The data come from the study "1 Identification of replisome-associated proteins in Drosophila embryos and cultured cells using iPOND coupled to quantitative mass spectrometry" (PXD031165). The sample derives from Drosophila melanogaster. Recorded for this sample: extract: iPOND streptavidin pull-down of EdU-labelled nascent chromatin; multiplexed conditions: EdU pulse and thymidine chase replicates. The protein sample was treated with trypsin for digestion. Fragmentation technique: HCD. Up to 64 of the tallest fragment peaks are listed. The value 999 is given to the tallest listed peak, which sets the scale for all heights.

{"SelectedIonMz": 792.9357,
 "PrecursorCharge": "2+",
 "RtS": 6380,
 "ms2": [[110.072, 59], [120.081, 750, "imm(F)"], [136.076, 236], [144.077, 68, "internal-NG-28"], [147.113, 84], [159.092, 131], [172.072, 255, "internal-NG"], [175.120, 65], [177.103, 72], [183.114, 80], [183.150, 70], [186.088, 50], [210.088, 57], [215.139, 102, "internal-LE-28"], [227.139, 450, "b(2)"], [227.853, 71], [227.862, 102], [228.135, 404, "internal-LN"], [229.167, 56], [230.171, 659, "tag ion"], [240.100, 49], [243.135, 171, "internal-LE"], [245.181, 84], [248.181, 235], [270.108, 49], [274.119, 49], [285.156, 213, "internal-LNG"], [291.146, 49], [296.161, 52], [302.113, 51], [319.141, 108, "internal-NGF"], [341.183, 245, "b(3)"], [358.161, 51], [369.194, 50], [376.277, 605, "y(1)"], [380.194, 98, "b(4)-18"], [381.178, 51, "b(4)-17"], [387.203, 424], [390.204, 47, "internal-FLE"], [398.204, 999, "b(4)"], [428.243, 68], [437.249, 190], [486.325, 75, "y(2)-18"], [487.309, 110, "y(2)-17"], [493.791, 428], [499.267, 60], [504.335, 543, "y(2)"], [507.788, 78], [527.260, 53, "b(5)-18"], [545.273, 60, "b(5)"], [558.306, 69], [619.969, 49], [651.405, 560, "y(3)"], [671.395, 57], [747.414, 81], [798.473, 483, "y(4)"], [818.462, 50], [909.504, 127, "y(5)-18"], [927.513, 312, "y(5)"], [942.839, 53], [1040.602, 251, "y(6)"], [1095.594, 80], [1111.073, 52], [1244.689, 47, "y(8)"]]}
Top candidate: [Acetyl]-ALNGFLEFFQK[TMT6plex]
Chance of being right: 0.99
Mods: acetylation on the N-terminus and a TMT 6/10/11-plex tag on K11
Chemical formula: C74[13C]4H114N15[15N]O19
Theoretical neutral mass: 1583.8551 Da
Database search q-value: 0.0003
Stretches of unproven order: A1-L2